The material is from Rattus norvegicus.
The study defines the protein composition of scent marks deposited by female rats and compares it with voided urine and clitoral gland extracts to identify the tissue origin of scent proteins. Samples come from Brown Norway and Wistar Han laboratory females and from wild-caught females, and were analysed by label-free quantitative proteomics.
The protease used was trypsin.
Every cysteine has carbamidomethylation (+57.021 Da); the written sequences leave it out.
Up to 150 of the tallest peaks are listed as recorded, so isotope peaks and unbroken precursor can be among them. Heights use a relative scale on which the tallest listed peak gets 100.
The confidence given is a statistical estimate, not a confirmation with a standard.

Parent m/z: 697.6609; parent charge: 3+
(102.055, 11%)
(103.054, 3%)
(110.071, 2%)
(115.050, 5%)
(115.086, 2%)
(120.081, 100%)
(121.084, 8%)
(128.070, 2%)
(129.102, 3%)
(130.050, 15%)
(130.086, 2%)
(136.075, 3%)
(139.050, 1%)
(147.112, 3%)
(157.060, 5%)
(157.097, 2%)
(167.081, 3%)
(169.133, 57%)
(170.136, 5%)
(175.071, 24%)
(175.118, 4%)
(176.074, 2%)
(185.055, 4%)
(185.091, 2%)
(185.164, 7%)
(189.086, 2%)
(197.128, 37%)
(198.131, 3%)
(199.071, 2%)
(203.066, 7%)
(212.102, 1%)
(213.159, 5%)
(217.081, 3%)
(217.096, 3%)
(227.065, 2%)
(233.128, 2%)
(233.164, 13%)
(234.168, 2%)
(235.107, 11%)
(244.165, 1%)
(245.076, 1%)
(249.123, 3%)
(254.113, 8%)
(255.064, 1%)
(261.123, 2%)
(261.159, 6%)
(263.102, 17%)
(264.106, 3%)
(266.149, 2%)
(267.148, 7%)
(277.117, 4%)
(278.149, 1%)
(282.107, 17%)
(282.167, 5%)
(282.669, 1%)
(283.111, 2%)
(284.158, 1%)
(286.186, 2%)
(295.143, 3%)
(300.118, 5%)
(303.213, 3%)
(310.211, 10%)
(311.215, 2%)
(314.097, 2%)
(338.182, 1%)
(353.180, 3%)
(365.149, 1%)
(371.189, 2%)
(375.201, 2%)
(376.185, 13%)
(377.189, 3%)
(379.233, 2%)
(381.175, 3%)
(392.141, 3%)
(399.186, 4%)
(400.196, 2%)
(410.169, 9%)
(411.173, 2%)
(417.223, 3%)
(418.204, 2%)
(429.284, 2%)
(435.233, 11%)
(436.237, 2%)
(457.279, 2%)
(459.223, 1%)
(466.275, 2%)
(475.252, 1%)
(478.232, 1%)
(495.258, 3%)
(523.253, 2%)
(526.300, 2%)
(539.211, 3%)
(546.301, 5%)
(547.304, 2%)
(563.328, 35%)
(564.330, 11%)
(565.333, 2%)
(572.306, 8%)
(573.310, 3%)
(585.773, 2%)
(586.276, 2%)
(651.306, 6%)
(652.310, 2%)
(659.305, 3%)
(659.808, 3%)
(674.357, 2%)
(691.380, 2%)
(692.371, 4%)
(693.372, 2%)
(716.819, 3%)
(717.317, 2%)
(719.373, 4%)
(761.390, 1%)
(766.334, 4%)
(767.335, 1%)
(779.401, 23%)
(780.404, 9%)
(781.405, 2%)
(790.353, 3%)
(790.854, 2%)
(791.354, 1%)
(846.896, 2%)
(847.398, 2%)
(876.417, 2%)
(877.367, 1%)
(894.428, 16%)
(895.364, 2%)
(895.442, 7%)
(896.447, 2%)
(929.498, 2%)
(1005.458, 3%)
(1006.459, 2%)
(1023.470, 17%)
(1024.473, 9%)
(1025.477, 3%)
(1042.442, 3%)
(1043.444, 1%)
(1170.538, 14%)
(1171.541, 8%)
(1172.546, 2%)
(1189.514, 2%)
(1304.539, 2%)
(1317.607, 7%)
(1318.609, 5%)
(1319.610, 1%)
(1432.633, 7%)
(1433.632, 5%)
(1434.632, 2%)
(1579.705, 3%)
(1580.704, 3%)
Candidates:
1) DSPVLFDFFEDSEPYRK (high)
Modified residues: none
Precursor error: -1.2 ppm
Precursor neutral mass: 2089.961 Da
Explained peaks:
F immonium 120.081
internal PV-28 169.133
internal PV 197.128
y4 563.328
a2 175.071
y6 779.401
b3-18 282.107
internal FD 263.102
y8 1023.470
y7 894.428
y9 1170.538
internal LFD 376.185
internal LF-28 233.164
E immonium 102.055
internal FD-28 235.107
y4 13C 564.330
internal PVL 310.211
internal FDF 410.169
y8 13C 1024.473
y6 13C 780.404
internal PVLFD 572.306
F immonium 13C 121.084
y9 13C 1171.541
internal FF-28 267.148
b2 203.066
y11 1432.633
internal VL-28 185.164
y10 1317.607
internal LF 261.159
b3 300.118
internal VL 213.159
y10 13C 1318.609
y4-17 546.301
y11 13C 1433.632
internal PV-28 13C 170.136
y4^2 282.167
internal PVLFDF 719.373
y5 692.371
b4 399.186
internal FE 277.117
b2-18 185.055
y8-18 1005.458
internal FE-28 249.123
internal FF 295.143
y2 303.213
y12 1579.705
internal FED 392.141
b4-18 381.175
internal LFD 13C 377.189
y11^2 716.819
y1-18 129.102
y12 13C 1580.704
internal SP-18 167.081
internal PVLFD 13C 573.310
y1 147.112
internal PYR 417.223
internal FD 13C 264.106
y8 13C2 1025.477
internal PV 13C 198.131
y10^2 13C 659.808
Y immonium 136.075
y10^2 659.305
y12^2 790.353
internal DFFE 539.211
internal SE 217.081
y9 13C2 1172.546
y2-17 286.186
y8-18 13C 1006.459
y9^2 13C 586.276
a4 371.189
y12^2 13C 790.854
y1-17 130.086
internal LFDF 523.253
internal ED-18 227.065
y9^2 585.773
y11 13C2 1434.632
internal PVLF 457.279
y3 466.275
b3-18 13C 283.111
y5 13C 693.372
y6 13C2 781.405
y13^2 846.896
internal SP 185.091
internal PY-28 233.128
internal SE-28 189.086
y13^2 13C 847.398
y4-17 13C 547.304
y7-18 876.417
internal FDF 13C 411.173
internal SE-18 199.071
internal PVL 13C 311.215
internal SPV-18 266.149
internal LF-28 13C 234.168
y4 13C2 565.333
internal PY 261.123
y5-18 674.357
internal SP-28 157.097
a2 13C 176.074
y11^2 13C 717.317
internal ED 245.076
y10 13C2 1319.610
y12^2 13C2 791.354
y6-18 761.390
y4^2 13C 282.669
internal VLFD 475.252
internal SPV 284.158